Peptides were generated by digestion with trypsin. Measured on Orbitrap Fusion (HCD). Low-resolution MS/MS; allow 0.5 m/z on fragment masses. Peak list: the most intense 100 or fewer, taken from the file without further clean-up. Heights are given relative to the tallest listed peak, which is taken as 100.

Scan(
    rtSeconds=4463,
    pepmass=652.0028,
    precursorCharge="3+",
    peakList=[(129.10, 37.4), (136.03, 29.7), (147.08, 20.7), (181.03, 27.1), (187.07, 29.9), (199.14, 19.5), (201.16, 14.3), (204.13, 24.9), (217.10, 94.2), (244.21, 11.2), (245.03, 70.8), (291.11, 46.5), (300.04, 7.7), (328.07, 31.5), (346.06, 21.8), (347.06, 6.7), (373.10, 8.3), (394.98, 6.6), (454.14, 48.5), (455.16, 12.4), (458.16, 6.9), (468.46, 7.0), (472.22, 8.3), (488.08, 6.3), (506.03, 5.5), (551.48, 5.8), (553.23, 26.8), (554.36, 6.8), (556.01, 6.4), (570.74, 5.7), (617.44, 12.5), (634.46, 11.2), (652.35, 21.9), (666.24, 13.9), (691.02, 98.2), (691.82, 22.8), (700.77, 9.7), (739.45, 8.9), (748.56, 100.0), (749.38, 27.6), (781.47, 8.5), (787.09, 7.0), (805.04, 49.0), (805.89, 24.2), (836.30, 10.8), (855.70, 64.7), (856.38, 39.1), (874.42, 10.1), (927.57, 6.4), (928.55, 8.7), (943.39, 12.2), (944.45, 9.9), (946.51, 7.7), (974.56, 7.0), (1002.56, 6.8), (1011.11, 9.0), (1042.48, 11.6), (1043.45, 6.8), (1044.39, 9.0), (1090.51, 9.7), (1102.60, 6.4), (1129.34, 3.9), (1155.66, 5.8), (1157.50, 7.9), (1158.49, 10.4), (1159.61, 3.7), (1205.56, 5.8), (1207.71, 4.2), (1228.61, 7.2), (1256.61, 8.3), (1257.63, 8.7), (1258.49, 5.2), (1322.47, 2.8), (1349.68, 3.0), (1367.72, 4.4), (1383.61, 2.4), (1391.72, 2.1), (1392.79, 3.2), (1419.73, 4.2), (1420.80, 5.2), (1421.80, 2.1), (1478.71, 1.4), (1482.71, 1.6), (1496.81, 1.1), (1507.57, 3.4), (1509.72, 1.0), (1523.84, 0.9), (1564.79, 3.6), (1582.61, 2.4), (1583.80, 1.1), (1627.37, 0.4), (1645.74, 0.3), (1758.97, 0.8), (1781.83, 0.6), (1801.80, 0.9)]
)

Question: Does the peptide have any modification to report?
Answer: No, none.

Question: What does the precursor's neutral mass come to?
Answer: 1952.987 Da, obtained as 3 × (m/z − 1.00728).

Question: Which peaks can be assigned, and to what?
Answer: 147.08 [y1], 204.13 [y2], 291.11 [y3], 454.14 [y4], 553.23 [y5], 666.24 [y6], 836.30 [y8], 617.44 [y12(2+)], 691.02 [y13(2+)], 748.56 [y14(2+)], 805.04 [y15(2+)], 855.70 [y16(2+)], 570.74 [y16(3+)], 245.03 [b2], 346.06 [b3], 129.10 [y1-H2O], 187.07 [y2-NH3], 1002.56 [y10-H2O], 739.45 [y14-H2O(2+)], 328.07 [b3-H2O], 1157.50 [b11-H2O], 1158.49 [b11-NH3], 1383.61 [b13-H2O], 1482.71 [b14-H2O], 1645.74 [b15-H2O], 217.10 [a2], 136.03 [immonium Y], 455.16 [y4 M+1], 554.36 [y5 M+1], 1159.61 [b11-NH3 M+1]

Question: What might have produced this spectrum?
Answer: DETIDFRGPSGLLVYSGK
Reliability: high
Alternative assignments: none close

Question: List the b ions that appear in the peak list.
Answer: b2 and b3.

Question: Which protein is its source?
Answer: NADH-cytochrome b5 reductase (cyb5r3.L, Q7ZX29), residues 137 to 154.

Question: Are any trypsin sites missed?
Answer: 1: after R7.

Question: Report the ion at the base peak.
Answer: The ion y14(2+) accounts for m/z 748.56: the last 14 residues (DFRGPSGLLVYSGK), charge 2+.